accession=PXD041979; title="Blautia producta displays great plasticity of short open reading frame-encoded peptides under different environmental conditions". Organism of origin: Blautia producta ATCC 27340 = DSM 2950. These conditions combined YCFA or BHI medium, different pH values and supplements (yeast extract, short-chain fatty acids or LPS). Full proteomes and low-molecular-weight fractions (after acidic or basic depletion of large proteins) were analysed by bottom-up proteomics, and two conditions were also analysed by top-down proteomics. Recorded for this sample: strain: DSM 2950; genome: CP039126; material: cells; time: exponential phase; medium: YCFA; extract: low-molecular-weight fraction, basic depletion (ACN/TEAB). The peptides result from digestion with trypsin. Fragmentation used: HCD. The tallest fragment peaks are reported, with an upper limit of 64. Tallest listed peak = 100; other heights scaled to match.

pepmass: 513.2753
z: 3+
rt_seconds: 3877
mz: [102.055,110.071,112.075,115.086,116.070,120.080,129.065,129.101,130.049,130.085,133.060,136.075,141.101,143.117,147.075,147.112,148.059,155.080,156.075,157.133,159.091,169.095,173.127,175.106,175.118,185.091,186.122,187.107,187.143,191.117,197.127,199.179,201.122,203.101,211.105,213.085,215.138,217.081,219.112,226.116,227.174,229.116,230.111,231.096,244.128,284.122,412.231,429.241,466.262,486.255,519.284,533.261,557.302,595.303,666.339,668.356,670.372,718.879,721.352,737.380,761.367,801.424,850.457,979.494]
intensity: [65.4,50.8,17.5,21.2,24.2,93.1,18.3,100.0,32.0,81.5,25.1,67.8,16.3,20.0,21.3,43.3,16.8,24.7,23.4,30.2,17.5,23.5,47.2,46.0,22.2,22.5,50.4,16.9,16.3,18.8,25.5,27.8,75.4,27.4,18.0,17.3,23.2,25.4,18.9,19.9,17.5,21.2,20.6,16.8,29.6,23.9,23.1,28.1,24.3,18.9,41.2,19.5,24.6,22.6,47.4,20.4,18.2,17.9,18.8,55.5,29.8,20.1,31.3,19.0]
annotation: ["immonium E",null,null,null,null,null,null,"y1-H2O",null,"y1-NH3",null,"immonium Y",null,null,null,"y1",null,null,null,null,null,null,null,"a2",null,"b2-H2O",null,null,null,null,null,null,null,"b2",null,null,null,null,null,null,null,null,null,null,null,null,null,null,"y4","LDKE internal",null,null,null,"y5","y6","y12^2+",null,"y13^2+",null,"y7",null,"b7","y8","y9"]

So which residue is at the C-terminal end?
The residue is lysine (K).

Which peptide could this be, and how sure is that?
1) TTLDKELAAEYGVK - 99%

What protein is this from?
TIGR04076 family protein (GXM18_10000, A0ABX6J6S2), residues 11 to 24.

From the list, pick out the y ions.
y1, y4, y5, y6, y7, y8, y9, y12 and y13.

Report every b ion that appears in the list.
b2 and b7.